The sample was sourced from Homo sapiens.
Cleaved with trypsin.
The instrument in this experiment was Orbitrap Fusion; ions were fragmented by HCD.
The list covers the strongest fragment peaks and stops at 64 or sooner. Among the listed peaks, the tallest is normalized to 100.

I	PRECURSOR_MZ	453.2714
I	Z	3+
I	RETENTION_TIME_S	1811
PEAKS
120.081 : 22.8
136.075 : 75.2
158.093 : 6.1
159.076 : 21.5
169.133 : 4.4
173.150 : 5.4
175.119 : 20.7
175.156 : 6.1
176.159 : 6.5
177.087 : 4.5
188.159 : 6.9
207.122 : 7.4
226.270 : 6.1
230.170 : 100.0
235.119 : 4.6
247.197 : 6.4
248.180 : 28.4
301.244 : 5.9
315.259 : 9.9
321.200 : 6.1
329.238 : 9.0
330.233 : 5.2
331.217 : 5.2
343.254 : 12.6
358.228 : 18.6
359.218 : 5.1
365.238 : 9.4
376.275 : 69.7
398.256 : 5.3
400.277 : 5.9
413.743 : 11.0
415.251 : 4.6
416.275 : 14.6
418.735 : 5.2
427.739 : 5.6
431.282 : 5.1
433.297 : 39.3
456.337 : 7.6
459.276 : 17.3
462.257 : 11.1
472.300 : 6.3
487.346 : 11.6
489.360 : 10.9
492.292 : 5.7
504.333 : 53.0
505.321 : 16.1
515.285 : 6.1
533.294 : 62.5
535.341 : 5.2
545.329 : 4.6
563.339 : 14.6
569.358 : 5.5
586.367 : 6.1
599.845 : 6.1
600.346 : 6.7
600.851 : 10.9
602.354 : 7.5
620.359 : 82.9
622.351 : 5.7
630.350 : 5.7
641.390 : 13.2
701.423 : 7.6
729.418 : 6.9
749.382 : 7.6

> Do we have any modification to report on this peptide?
Yes. Present: a TMT 6/10/11-plex tag on the N-terminus and a TMT 6/10/11-plex tag on K9.

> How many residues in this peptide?
Length: 9 residues.

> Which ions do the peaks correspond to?
y1 = 376.275; y2 = 433.297; y3 = 504.333; y4 = 641.390; y4(2+) = 321.200; y8(2+) = 515.285; b1 = 329.238; b2 = 416.275; b3 = 563.339; b4 = 620.359; b6(2+) = 427.739; b2-H2O = 398.256; b3-H2O = 545.329; b4-H2O = 602.354; b6-H2O(2+) = 418.735; a1 = 301.244; a3 = 535.341; immonium F = 120.081; intact tag = 230.170

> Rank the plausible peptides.
[TMT6plex]-VSFGPHAGK[TMT6plex] [confident, 99%]